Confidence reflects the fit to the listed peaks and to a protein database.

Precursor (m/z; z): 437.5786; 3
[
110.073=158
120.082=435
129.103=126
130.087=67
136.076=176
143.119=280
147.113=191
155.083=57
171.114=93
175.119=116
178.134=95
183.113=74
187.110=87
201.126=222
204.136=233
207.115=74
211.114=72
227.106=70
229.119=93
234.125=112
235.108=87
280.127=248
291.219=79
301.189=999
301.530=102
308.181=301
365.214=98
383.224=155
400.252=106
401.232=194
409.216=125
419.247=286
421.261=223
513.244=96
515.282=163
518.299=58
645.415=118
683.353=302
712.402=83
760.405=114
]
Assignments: y1 = 147.113; y2 = 204.136; y3 = 301.189; y4 = 400.252; y5 = 515.282; b1 = 171.114; b3 = 421.261; b5 = 683.353; y1-H2O = 129.103; y1-NH3 = 130.087; y2-NH3 = 187.110; y4-NH3 = 383.224; a1 = 143.119; int. PG = 155.083; int. DI-CO = 201.126; int. DI = 229.119; int. HLFD = 513.244; imm. H = 110.073; imm. F = 120.082
What it could be:
1. (cam)-IHLFDIDVPGK (confidence 80%)
2. IH(cam)LFDIDVPGK (confidence 5%)
3. another sequence or form (confidence 15%)
These differ only in where the modification sits.
Protein: Omega-amidase NIT2 (NIT2, Q9NQR4); Location: 113-123; Organism: Homo sapiens; Observed mass: 1309.714 Da

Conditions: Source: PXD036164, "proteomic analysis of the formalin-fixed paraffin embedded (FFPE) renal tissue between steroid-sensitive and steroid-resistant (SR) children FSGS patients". The sample was obtained from Homo sapiens. Sample conditions: material: kidney biopsy, formalin-fixed paraffin-embedded; clinical group: focal segmental glomerulosclerosis (children). Enzyme used for proteolysis: trypsin. Spectra from Q Exactive HF, fragmentation method HCD.